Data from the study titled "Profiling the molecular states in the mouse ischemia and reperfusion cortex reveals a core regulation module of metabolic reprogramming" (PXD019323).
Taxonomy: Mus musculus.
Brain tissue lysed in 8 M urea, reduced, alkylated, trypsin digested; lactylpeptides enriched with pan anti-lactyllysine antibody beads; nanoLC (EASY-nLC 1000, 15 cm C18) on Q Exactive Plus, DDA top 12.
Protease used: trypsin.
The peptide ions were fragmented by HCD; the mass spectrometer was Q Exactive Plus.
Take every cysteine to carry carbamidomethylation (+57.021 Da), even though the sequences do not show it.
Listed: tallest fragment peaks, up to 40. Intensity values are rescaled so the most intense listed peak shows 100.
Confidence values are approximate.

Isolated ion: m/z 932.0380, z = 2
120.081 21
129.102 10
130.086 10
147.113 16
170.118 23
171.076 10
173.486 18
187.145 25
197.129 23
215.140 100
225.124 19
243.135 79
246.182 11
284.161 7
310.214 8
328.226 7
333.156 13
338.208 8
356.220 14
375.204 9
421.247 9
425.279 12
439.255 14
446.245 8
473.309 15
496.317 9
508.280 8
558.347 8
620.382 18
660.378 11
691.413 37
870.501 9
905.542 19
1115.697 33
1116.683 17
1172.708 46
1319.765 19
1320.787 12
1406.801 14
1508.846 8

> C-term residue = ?
Residue: lysine (K).

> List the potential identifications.
ELLTSFGPLK[hydroxyisobutyryl]AFNLVK (0.90)

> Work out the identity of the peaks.
ion	m/z
imm F	120.081
y1-18	129.102
y1-17	130.086
y1	147.113
a2	215.140
b2-18	225.124
b2	243.135
y2	246.182
a3	328.226
internal-AFN	333.156
b3-18	338.208
b3	356.220
internal-FNL	375.204
internal-PLK[hydroxyisobutyryl]	425.279
b4-18	439.255
y4	473.309
internal-PLK[hydroxyisobutyryl]A	496.317
y9(2+)	558.347
y5	620.382
y6	691.413
y7	905.542
y9	1115.697
y10	1172.708
y11	1319.765
y12	1406.801

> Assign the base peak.
m/z 215.140 represents a2, namely the first 2 residues (EL), charge 1+, minus CO.

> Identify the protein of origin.
Splicing factor U2AF 65 kDa subunit (U2af2, P26369), residues 277 to 292.

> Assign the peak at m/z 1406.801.
m/z 1406.801 is y12: the last 12 residues (SFGPLKAFNLVK), charge 1+.

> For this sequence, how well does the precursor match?
Taking 932.0349 as the calculated m/z, the error equals +3.3 ppm.